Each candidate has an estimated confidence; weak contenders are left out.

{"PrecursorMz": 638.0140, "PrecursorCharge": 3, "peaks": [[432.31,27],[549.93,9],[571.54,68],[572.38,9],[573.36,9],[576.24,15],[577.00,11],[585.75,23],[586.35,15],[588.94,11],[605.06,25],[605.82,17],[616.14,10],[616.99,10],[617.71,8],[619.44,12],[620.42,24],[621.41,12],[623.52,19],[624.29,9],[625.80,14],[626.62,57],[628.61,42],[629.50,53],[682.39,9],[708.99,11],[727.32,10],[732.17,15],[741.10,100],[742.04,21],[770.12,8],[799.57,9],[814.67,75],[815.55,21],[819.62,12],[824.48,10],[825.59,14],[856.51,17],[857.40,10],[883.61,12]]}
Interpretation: VGKFPTQVSHQESLVQK
Assignment confidence: fairly confident, 90%
Close rivals: none close
Elemental formula: C85H138N24O26
Calculated monoisotopic mass: 1911.0214 Da
Bond coverage: 5 of 16
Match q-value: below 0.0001
Precursor neutral mass: 1911.020 Da
Order taken from the database: V1-K3, P5-L14
Assignments: 741.10 -> y13++, 814.67 -> y14++, 432.31 -> b4, 770.12 -> b14++, 819.62 -> b15++, 883.61 -> b16++

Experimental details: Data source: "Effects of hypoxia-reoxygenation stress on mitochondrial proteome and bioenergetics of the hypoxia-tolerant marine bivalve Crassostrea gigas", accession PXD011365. The sample was sourced from Magallana gigas. Recorded for this sample: material: gill mitochondria; extract: phosphoprotein-enriched mitochondrial proteins. The digestion used trypsin. Fragments were measured at unit resolution, so match them within 0.5 m/z.